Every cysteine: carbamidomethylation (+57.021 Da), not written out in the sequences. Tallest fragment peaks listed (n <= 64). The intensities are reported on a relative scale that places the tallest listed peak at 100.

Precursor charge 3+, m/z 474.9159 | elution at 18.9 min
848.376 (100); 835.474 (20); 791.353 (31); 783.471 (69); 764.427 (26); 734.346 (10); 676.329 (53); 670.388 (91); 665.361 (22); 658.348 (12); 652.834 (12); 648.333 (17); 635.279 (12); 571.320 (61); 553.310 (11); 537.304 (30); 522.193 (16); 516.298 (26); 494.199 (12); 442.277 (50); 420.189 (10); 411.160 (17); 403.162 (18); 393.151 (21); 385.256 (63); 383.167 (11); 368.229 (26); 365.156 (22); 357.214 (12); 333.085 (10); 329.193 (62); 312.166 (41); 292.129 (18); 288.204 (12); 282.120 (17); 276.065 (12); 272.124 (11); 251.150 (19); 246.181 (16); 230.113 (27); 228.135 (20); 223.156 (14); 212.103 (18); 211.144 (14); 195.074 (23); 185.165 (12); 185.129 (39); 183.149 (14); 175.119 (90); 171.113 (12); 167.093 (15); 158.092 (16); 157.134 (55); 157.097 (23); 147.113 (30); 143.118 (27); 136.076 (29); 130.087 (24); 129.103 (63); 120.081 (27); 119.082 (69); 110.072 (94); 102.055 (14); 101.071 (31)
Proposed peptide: TQESGHLVELPGR
ID confidence: very high
Molecular formula: C60H99N19O21
Error: -0.3 ppm
Share of listed intensity explained: 38%
Protein: DUF1614 domain-containing protein (A1356_14150, A0AA91DBH8)
Residues: 61-73
Observed mass: 1421.726 Da
Order not shown by the fragments: T1-Q2, E3-H6, P11-G12
Ion assignments: 101.071 (immonium Q), 102.055 (immonium E), 110.072 (immonium H), 158.092 (y1-NH3), 175.119 (y1), 212.103 (b2-H2O), 230.113 (b2), 282.120 (internal-SGH), 312.166 (y3-NH3), 329.193 (y3), 411.160 (internal-ESGH), 442.277 (y4), 553.310 (y5-H2O), 571.320 (y5), 652.834 (y12-NH3++), 670.388 (y6), 783.471 (y7)

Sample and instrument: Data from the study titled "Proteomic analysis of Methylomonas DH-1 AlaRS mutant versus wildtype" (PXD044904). The sample under study is from Methylomonas sp. Sample details: strain: DH-1; material: cells; medium: nitrate mineral salts medium with 20% methane. Protein cleavage by trypsin. Mass spectrometer: Q Exactive Plus. Fragmentation method: HCD.